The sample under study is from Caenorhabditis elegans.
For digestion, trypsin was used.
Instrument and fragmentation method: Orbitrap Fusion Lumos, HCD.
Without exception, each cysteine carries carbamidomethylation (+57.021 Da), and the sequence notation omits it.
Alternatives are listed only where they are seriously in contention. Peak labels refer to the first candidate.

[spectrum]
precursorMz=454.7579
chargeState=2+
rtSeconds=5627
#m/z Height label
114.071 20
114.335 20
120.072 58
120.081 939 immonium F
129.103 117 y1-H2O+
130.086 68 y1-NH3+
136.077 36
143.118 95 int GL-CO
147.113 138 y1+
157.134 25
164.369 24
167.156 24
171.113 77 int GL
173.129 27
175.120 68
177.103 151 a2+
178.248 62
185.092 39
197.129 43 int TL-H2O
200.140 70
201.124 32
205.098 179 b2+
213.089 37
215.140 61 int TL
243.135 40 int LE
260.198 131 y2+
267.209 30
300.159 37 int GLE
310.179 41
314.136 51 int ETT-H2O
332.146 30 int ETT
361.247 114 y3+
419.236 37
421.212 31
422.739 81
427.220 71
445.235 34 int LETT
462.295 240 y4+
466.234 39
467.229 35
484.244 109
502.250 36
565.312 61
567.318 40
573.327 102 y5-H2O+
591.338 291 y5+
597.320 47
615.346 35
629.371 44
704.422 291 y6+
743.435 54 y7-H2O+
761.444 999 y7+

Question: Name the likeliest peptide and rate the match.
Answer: FGLETTLK (secure)

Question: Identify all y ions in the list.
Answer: y1, y2, y3, y4, y5, y6 and y7.